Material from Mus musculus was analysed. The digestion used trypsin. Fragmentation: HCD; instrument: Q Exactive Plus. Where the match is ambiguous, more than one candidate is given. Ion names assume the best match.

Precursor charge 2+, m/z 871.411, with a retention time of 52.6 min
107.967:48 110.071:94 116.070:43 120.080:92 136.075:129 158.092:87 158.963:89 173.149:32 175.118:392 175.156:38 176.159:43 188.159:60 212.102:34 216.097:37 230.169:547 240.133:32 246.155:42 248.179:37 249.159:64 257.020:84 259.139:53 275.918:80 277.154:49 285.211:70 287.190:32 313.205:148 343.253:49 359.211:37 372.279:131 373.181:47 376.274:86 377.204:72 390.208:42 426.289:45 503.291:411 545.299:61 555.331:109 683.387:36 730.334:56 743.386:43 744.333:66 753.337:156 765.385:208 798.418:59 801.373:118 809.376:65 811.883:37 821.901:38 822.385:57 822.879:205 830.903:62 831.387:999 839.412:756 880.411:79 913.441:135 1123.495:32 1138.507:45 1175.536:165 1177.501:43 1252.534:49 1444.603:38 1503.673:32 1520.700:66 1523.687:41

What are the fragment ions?
120.080 [immonium F]; 158.092 [y1-NH3]; 175.118 [y1]; 230.169 [cleaved tag]; 259.139 [y2-NH3]; 373.181 [y3-NH3]; 377.204 [b1]; 390.208 [y3]; 426.289 [b2-CH4SO]; 503.291 [y4]; 555.331 [b3-CH4SO]; 683.387 [b4-CH4SO]; 765.385 [y6]; 798.418 [b5-CH4SO]; 839.412 [precursor-CH4SO++]; 880.411 [y7]; 913.441 [b6-CH4SO]; 1123.495 [y9]; 1175.536 [b8-CH4SO]; 1252.534 [y10]

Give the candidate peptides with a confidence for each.
(tmt)-M(ox)IEQDDFDINTR, high, 99%

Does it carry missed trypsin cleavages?
Missed cleavages: none.

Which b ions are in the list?
b1.

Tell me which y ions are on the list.
y1, y3, y4, y6, y7, y9 and y10.